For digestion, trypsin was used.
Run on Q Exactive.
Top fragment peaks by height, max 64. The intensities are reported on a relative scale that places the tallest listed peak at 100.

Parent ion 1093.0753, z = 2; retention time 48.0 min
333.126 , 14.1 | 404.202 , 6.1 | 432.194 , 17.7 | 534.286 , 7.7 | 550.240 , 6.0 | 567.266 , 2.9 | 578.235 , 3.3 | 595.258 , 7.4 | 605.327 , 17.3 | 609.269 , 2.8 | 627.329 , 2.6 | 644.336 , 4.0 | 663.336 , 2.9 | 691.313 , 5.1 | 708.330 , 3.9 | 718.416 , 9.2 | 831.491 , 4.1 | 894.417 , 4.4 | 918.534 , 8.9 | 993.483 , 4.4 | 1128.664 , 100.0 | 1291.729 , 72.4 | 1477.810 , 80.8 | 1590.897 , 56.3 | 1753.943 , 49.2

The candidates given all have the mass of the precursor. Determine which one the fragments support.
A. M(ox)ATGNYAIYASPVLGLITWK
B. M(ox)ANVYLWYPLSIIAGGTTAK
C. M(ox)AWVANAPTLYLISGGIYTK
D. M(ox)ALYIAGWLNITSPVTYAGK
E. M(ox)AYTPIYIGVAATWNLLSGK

Option B: M(ox)ANVYLWYPLSIIAGGTTAK. The b and y ions that match come to 0 for A, 15 for B, 0 for C, 0 for D and 0 for E.

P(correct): 0.99
Fragment annotation: 333.126 is b3; 432.194 is b4; 534.286 is y6; 578.235 is b5-NH3; 595.258 is b5; 605.327 is y7; 691.313 is b6-NH3; 708.330 is b6; 718.416 is y8; 831.491 is y9; 894.417 is b7; 918.534 is y10; 993.483 is b8-CH4SO; 1128.664 is y12; 1291.729 is y13; 1477.810 is y14; 1590.897 is y15; 1753.943 is y16